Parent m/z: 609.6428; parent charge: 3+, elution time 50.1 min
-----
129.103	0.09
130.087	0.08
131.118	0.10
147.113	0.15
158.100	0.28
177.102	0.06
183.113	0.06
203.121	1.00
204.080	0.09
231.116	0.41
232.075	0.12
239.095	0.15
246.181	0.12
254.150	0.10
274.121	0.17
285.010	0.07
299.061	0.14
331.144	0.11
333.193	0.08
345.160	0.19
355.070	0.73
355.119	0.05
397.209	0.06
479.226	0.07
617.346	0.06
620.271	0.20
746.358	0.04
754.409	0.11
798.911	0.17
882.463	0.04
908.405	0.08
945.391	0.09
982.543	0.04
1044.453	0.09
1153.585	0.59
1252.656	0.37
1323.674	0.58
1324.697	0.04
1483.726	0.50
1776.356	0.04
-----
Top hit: MVLC[+57.0215]AVGDVQHEEIVK
How sure: 0.99
PTMs: carbamidomethylation on C4
Chemical formula: C78H131N21O25S2
Error: -0.0 ppm
Protein's organism: Plasmodium falciparum
Stretches of unproven order: M1-V2, G7-V9, E12-I14
Explained peaks: 129.10 is y1-H2O, 130.09 is y1-NH3, 147.11 is y1, 203.12 is a2, 204.08 is internal-C[+57.0215]A-CO, 231.12 is b2, 232.08 is internal-C[+57.0215]A, 246.18 is y2, 274.12 is internal-LC[+57.0215], 331.14 is internal-C[+57.0215]AV, 345.16 is internal-LC[+57.0215]A, 617.35 is y5, 754.41 is y6, 798.91 is y14^2, 882.46 is y7, 1153.59 is y10, 1252.66 is y11, 1323.67 is y12, 1483.73 is y13

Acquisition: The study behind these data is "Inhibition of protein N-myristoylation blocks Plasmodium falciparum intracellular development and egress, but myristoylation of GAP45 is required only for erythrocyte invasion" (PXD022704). Species: Plasmodium falciparum 3D7. Sample conditions: strain: 3D7; material: schizont-stage parasites (saponin-lysed infected erythrocytes); treatment: vehicle (DMSO); time: 11 hours labelling, 34 to 45 hours post-invasion; medium: RPMI 1640 with Albumax II; extract: YnMyr-labelled proteins, neutravidin enriched. Proteolysis: trypsin. MS instrument: Q Exactive.